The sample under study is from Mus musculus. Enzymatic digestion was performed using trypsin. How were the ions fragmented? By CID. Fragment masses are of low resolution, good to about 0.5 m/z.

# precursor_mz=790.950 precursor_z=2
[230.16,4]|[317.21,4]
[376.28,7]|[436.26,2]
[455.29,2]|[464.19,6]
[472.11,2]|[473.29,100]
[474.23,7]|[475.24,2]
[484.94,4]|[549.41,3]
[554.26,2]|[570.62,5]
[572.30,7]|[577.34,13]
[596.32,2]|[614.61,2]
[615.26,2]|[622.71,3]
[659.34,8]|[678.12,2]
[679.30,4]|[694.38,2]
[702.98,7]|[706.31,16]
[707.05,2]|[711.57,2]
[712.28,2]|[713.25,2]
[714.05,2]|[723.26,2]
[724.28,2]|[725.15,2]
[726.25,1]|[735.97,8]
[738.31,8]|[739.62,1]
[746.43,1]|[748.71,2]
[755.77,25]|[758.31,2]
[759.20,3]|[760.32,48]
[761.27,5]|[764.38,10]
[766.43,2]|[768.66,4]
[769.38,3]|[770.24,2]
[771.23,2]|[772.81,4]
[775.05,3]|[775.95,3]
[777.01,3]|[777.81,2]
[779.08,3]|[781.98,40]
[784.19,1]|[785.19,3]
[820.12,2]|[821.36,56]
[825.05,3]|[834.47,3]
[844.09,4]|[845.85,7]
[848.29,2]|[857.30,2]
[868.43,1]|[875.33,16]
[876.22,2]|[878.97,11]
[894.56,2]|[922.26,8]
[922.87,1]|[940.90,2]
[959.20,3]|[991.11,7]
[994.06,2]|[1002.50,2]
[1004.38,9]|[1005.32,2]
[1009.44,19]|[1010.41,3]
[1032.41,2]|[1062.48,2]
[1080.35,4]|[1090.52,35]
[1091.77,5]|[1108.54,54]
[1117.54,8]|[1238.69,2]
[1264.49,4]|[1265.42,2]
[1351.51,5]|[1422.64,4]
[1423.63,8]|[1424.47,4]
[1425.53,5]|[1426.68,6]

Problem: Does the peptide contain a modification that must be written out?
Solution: Yes. To report: a TMT 6/10/11-plex tag on the N-terminus and a TMT 6/10/11-plex tag on K10.

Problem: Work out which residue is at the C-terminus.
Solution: Lysine, symbol K.

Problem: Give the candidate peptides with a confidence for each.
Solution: [TMT6plex]-SFLEDTSVPK[TMT6plex]
Probability correct: 99%

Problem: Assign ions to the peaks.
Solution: 317.21 (b1) | 376.28 (y1) | 464.19 (b2) | 473.29 (y2) | 474.23 (y2 iso1) | 549.41 (a3) | 572.30 (y3) | 577.34 (b3) | 659.34 (y4) | 706.31 (b4) | 760.32 (y5) | 761.27 (y5 iso1) | 781.98 (precursor-H2O++) | 821.36 (b5) | 875.33 (y6) | 876.22 (y6 iso1) | 922.26 (b6) | 1004.38 (y7) | 1005.32 (y7 iso1) | 1009.44 (b7) | 1010.41 (b7 iso1) | 1090.52 (b8-H2O) | 1108.54 (b8) | 1117.54 (y8)

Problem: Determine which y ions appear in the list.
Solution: y1, y2, y3, y4, y5, y6, y7 and y8.

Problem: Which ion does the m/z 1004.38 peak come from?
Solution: The identity of the m/z 1004.38 peak is y7: the last 7 residues (EDTSVPK), charge 1+.